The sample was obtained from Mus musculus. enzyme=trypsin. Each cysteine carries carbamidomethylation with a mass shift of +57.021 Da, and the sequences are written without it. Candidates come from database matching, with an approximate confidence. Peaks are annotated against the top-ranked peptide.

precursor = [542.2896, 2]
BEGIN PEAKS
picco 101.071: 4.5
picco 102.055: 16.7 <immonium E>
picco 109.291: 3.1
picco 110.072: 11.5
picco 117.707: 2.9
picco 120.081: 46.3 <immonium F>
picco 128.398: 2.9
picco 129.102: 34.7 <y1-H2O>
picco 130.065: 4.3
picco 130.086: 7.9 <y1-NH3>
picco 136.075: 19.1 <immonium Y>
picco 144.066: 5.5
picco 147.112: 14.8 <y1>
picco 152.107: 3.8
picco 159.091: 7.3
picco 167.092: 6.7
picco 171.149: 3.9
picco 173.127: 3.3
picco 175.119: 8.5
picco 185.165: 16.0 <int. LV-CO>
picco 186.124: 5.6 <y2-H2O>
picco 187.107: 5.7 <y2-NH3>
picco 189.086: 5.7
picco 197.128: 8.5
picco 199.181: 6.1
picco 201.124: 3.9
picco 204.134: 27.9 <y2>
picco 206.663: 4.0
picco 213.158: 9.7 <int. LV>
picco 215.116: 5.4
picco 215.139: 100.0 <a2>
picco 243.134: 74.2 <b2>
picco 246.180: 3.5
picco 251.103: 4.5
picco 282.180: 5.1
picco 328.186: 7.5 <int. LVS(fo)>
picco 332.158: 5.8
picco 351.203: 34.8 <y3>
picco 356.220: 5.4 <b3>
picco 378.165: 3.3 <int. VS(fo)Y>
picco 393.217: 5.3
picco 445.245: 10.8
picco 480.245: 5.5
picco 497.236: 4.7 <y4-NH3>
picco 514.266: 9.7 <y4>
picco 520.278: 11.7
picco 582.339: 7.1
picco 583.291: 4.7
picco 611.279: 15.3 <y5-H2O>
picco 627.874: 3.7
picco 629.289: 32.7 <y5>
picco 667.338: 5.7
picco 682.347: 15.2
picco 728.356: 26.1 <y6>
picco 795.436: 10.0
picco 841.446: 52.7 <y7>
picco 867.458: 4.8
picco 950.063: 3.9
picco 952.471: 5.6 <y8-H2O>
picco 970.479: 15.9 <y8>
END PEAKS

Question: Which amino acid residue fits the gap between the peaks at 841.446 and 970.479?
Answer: The gap amounts to 129.033; the matching residue is glutamate (E) at residue mass 129.043.

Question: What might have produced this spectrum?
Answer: LELVS(fo)YFGK (very likely)

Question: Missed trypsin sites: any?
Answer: The peptide contains none.

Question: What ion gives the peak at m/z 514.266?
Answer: That peak, m/z 514.266, is y4: the last 4 residues (YFGK), charge 1+.

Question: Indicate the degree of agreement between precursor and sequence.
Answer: The error is -0.2 ppm relative to the theoretical m/z of 542.2897.